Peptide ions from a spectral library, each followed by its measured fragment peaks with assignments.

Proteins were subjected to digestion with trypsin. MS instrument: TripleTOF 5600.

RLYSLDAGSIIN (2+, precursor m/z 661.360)
101.070;3
110.072;6
120.081;8
129.104;5
133.066;8
136.075;4 = Y immonium
181.104;4
191.119;4
199.184;4
229.122;13 = y2-NH3
246.144;17 = y2
251.100;6
251.156;7
269.173;29
291.205;5
329.194;5
335.090;6
343.176;6
347.224;8
382.195;6
410.228;7 = b7++
426.223;5
473.248;11 = b9-H2O++
493.179;19
511.193;17
520.285;10 = b4
529.787;17 = b10-H2O++
538.794;7 = b10++
595.337;14 = b11++
623.896;6
625.289;6
632.282;9
633.373;10 = b5
658.320;5
681.402;37
682.397;5
731.367;12 = b6-NH3
748.401;54 = b6
759.433;10
819.449;6 = b7
848.459;6 = a8
867.477;5
876.460;17 = b8
884.419;5
935.494;18 = a9
941.468;5
945.479;59 = b9-H2O
963.495;44 = b9
1017.453;7
1018.581;8
1048.574;50
1058.573;8 = b10-H2O
1076.572;100 = b10
1077.561;6
1078.534;3
1090.575;3
1104.600;3
1151.542;3
1161.643;6
1171.540;5
1183.546;3
1189.655;27 = b11
1250.552;3
1282.629;4
Posterior probability: 0.99

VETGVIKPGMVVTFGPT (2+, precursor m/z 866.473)
110.072;10
120.080;10 = F immonium
127.049;7
127.086;7
129.104;6
136.079;15
209.130;8
217.119;56 = y2
221.071;7
229.115;23 = b2
256.128;36 = y3-H2O
274.142;45 = y3
286.122;7 = internal-PGM
286.151;7
330.157;8
369.161;8
385.184;7
421.208;35 = y4
458.269;10
460.195;10
468.242;12 = b5-H2O
484.252;10
486.263;30 = b5
522.261;31 = y5
533.289;11
599.338;24 = b6
612.355;20
658.368;15
685.358;8
689.248;8
713.427;18
757.430;18
789.424;15
846.299;12
848.322;17
856.495;13
856.953;10
860.468;13
917.491;21
920.938;8
948.321;8
980.455;8
999.451;8
1005.504;30 = y10
1021.497;7
1060.520;7
1082.543;7
1094.547;10
1097.517;8
1111.611;19 = b11
1133.593;22 = y11
1210.680;40 = b12
1246.678;17 = y12
1246.739;7
1256.508;7
1274.687;7
1293.730;15 = b13-H2O
1311.729;29 = b13
1404.717;8
1458.786;59 = b14
1497.784;11 = b15-H2O
1515.823;100 = b15
1516.866;16
1571.689;7
Posterior probability: 0.99